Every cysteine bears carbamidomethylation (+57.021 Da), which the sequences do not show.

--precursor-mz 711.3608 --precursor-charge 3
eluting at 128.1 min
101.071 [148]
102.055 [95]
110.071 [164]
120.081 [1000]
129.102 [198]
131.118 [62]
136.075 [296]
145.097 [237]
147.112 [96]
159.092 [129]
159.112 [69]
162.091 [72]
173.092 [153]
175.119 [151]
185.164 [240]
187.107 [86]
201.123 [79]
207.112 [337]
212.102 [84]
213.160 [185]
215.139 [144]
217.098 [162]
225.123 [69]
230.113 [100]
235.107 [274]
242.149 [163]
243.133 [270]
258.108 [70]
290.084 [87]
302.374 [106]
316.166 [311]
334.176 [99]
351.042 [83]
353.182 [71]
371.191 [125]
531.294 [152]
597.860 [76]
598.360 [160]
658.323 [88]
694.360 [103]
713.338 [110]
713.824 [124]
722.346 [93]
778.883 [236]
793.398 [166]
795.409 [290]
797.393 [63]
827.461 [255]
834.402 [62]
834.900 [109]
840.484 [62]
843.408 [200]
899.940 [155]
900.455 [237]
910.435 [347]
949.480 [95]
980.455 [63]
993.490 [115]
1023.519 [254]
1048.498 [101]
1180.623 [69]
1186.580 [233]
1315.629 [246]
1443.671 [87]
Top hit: FSVLELQEYLDTYNNRK
Match probability: 0.99
Modified residues: none
Calculated monoisotopic mass: 2131.0586 Da
Precursor error: +0.9 ppm
Bond coverage: 13 of 16
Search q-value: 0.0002
Order not fixed by the main ion series: F1-S2, N14-R16
Annotation:
* 120.081 = Imm-F
* 910.435 = y7+
* 207.112 = a2+
* 316.166 = b3-H2O+
* 136.075 = Imm-Y
* 795.409 = y6+
* 235.107 = b2+
* 243.133 = internal LE
* 1023.519 = y8+
* 1315.629 = y10+
* 185.164 = internal VL-CO
* 900.455 = y14++ isotope
* 778.883 = y12++
* 1186.580 = y9+
* 843.408 = y13++
* 129.102 = y1-H2O+
* 213.160 = internal VL
* 242.149 = internal LQ
* 217.098 = b2-H2O+
* 899.940 = y14++
* 531.294 = y4+
* 101.071 = Imm-Q
* 215.139 = internal LE-CO
* 371.191 = internal ELQ
* 713.824 = y11-NH3++
* 993.490 = b16++
* 713.338 = y11-H2O++
* 834.900 = y13-NH3++
* 694.360 = y5+
* 230.113 = internal QE-CO
* 334.176 = b3+
* 147.112 = y1+
* 949.480 = y15++
* 102.055 = Imm-E
* 722.346 = y11++
* 658.323 = y10++
* 1443.671 = y11+
* 187.107 = internal SV
* 353.182 = internal ELQ-H2O
* 258.108 = internal QE
* 225.123 = internal LE-H2O
* 159.112 = internal SV-CO
* 834.402 = y13-H2O++

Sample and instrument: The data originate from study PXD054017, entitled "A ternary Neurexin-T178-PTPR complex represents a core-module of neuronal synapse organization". The study covers Mus musculus and Rattus norvegicus. Experimental condition: material: brain membrane fraction; treatment: none (input membranes); method: Q Exactive HF-X, HCD top25. The proteins had been digested by trypsin. Note that fragmentation was by HCD.